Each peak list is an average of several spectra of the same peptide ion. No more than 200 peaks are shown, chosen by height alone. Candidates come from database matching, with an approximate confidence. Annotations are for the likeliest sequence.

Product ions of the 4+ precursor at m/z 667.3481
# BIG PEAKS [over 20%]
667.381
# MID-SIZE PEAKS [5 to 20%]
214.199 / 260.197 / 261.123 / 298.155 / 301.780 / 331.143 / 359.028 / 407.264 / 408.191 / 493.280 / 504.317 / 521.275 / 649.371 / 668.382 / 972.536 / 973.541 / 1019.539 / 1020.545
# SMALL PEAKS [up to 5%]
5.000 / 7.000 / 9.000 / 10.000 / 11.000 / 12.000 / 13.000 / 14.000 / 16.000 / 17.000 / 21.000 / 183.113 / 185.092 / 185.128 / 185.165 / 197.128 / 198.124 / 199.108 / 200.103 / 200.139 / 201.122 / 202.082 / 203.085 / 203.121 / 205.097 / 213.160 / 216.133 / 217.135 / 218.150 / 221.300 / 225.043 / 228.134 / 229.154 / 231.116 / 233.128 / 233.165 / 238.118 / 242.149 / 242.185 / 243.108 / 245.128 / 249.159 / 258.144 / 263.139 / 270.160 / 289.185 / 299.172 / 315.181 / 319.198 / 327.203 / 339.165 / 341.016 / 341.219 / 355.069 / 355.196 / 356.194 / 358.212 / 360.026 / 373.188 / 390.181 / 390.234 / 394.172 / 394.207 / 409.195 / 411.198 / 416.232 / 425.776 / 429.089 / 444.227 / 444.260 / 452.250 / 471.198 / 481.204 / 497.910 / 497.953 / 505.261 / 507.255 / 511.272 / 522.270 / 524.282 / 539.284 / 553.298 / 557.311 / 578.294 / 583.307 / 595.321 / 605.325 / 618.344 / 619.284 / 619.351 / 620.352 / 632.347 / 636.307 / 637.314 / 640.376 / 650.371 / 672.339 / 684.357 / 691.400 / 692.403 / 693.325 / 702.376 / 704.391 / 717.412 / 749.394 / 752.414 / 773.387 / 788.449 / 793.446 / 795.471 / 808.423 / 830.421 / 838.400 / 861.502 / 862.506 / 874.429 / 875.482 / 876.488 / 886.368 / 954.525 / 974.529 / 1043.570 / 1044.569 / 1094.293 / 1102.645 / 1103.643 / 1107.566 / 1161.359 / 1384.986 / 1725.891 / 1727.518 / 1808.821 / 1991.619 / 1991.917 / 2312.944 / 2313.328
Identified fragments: 218.15 (y2) | 319.20 (y3) | 390.23 (y4) | 505.26 (y5) | 618.34 (y6) | 717.41 (y7) | 788.45 (y8) | 875.48 (y9) | 972.54 (y10) | 1043.57 (y11) | 203.09 (b2) | 331.14 (b3) | 444.23 (b4) | 557.31 (b5) | 672.34 (b6) | 773.39 (b7) | 874.43 (b8) | 200.14 (y2-H2O) | 201.12 (y2-NH3) | 954.53 (y10-H2O) | 416.23 (a4) | 619.35 (y6 13C) | 876.49 (y9 13C) | 973.54 (y10 13C) | 974.53 (y10 13C2) | 1044.57 (y11 13C)
Top candidate: MAQILDTTPQPAQN(+0.98)IAPSAVIDATAK, confident, 99%
Modified residues: deamidation on N14
Monoisotopic mass: 2665.3633 Da
Intensity explained: 14%
Bonds covered: 17 of 25
Protein's organism: Escherichia coli

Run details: In terms of species, the sample is from Escherichia coli. Peptides were fragmented with HCD.